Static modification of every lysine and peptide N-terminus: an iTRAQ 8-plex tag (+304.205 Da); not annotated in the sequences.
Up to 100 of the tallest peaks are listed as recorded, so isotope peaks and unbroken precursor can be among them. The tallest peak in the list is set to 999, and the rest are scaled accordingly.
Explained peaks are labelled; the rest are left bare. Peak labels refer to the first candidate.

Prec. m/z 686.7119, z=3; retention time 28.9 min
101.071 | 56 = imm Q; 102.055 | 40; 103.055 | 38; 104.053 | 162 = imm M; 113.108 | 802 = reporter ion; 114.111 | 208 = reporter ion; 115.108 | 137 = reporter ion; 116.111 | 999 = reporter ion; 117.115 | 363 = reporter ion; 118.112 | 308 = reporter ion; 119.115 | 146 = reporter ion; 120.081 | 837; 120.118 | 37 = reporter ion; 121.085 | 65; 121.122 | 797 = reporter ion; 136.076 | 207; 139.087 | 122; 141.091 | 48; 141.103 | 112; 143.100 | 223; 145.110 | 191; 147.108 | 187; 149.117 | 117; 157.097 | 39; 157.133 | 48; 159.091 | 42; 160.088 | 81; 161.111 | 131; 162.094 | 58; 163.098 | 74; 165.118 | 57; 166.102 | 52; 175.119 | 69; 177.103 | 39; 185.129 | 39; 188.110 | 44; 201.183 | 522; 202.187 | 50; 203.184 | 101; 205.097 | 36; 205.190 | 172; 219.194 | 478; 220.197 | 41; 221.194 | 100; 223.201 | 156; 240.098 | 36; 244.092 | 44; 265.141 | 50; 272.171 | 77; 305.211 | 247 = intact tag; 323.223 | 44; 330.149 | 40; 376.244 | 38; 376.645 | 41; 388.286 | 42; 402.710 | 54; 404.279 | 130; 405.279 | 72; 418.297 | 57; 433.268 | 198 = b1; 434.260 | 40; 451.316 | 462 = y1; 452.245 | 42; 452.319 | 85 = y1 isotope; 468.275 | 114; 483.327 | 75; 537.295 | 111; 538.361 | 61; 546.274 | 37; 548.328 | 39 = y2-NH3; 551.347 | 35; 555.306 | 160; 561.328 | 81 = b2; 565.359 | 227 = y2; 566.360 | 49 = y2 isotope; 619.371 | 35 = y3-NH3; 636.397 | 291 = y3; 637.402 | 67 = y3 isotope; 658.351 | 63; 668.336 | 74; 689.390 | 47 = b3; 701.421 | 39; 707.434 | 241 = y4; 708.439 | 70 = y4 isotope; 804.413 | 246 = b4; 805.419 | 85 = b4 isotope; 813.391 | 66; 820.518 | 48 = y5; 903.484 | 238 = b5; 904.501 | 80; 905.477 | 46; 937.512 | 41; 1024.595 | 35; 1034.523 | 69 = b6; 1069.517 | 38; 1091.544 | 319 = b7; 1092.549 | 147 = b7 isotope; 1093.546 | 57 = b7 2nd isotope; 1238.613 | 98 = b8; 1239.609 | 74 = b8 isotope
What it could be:
1. QQQDVMGFLAANK: firm
Calculated monoisotopic mass: 2057.1189 Da
Mass error: -2.5 ppm
Explained intensity: 54%
Backbone bonds with an ion: 12 of 12
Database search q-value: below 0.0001
Protein's organism: Acanthochromis polyacanthus
Precursor neutral mass: 2057.114 Da
Order not shown by the fragments: none

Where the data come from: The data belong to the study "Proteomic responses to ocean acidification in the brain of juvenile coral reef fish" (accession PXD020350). Sample organism: Acanthochromis polyacanthus. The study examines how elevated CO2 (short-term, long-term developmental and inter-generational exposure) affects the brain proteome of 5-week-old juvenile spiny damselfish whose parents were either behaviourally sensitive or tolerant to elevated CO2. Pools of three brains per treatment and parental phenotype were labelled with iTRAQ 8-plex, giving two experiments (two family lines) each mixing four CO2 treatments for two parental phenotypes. Experimental condition: material: whole brain; time: juvenile, 5 weeks old; extract: protein, tryptic peptides, SCX fractionated; mixed channels: control and elevated CO2 (short-term, long-term, inter-generational) for sensitive and tolerant parental phenotypes. Digestion: trypsin. The mass spectrometer was Q Exactive HF.